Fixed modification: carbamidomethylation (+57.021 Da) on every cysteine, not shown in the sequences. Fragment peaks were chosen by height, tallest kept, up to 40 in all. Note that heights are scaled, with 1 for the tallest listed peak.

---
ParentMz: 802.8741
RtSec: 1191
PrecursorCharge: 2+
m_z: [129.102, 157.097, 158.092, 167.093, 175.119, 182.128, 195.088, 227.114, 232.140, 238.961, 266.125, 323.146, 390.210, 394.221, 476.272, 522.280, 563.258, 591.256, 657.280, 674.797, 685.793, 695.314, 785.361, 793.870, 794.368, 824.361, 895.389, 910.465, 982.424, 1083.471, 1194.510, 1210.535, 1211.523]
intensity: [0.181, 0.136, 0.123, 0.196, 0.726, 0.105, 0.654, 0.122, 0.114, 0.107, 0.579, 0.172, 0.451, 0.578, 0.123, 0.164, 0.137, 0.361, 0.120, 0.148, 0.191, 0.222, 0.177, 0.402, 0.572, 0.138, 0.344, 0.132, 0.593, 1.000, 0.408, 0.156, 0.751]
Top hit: KAGHQTSAESW[Dioxidation]GTGR, strong
Mods: dioxidation on W11 | Calculated mass: 1603.7339 Da | Error: -0.2 ppm | Matched intensity: 85% | Observed mass: 1603.734 Da
Annotation:
* 175.119 = y1
* 232.140 = y2
* 390.210 = y4
* 695.314 = y6
* 824.361 = y7
* 895.389 = y8
* 982.424 = y9
* 1083.471 = y10
* 1211.523 = y11
* 674.797 = y12^2+
* 394.221 = b4
* 522.280 = b5
* 158.092 = y1-NH3
* 591.256 = y5-NH3
* 1194.510 = y11-NH3
* 182.128 = b2-H2O
* 793.870 = parent-H2O^2+
* 794.368 = parent-NH3^2+
* 167.093 = GH-CO internal
* 195.088 = GH internal
* 266.125 = HQ internal
* 323.146 = GHQ internal

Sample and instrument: This sample is of Arabidopsis thaliana origin. Sample conditions: material: seedlings; genotype: expressing LTi6b-GFP; treatment: control bait LTi6b-GFP; time: 10 days old; extract: GFP-Trap immunoprecipitation, on-bead trypsin digest. Protein digestion was performed with trypsin. Fragmentation by HCD; spectra measured on Q Exactive.